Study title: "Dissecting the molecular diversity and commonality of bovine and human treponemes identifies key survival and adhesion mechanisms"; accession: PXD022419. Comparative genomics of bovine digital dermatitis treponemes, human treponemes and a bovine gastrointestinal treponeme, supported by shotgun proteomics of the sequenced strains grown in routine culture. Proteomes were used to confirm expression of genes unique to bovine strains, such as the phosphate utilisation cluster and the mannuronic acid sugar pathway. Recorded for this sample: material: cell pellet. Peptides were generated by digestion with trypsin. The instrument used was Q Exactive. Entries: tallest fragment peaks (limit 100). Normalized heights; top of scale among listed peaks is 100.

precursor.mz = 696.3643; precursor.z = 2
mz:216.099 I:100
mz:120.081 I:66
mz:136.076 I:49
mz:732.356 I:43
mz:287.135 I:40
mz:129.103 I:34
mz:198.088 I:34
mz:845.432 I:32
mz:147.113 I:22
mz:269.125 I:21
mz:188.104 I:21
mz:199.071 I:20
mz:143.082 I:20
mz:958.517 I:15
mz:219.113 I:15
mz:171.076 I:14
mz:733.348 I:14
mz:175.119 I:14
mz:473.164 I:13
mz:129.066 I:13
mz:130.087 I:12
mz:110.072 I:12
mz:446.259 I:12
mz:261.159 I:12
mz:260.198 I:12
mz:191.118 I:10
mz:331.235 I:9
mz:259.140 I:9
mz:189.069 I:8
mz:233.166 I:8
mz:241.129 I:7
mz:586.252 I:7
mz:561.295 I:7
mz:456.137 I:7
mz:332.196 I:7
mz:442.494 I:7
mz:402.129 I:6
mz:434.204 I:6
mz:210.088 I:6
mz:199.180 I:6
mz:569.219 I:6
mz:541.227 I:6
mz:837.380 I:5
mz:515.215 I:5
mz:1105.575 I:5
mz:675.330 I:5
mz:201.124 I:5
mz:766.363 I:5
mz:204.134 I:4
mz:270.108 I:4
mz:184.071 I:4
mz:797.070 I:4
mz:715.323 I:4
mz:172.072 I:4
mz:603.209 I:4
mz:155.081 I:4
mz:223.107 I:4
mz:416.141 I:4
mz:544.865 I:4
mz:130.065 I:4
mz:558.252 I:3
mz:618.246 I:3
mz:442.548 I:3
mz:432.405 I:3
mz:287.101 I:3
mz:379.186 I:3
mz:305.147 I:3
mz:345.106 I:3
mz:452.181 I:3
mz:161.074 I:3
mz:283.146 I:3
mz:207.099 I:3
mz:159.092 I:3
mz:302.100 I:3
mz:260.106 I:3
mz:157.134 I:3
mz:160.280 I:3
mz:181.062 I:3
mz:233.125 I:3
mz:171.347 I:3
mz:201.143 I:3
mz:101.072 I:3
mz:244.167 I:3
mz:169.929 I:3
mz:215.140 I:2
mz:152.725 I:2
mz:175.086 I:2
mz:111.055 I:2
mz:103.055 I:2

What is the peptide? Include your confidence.
NTAFLIGNDDAIK 0.99

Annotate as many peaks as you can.
120.081 = imm F | 129.103 = y1-H2O | 130.087 = y1-NH3 | 147.113 = y1 | 172.072 = GN internal | 188.104 = a2 | 191.118 = AF-CO internal | 198.088 = b2-H2O | 199.071 = b2-NH3 | 216.099 = b2 | 219.113 = AF internal | 233.166 = FL-CO internal | 259.140 = a3 | 260.198 = y2 | 261.159 = FL internal | 269.125 = b3-H2O | 270.108 = b3-NH3 | 287.101 = GND internal | 287.135 = b3 | 302.100 = DDA internal | 331.235 = y3 | 332.196 = AFL internal | 345.106 = NDD internal | 402.129 = GNDD internal | 416.141 = NDDA internal | 434.204 = b4 | 446.259 = y4 | 561.295 = y5 | 675.330 = y6 | 715.323 = y7-NH3 | 732.356 = y7 | 845.432 = y8 | 958.517 = y9 | 1105.575 = y10

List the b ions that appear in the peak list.
b2, b3 and b4.

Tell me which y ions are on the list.
y1, y2, y3, y4, y5, y6, y7, y8, y9 and y10.

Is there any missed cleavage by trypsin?
There are none.

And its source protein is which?
Apolipoprotein N-acyltransferase (lnt, A0A0B7GZY8, Treponema phagedenis), residues 320 to 332.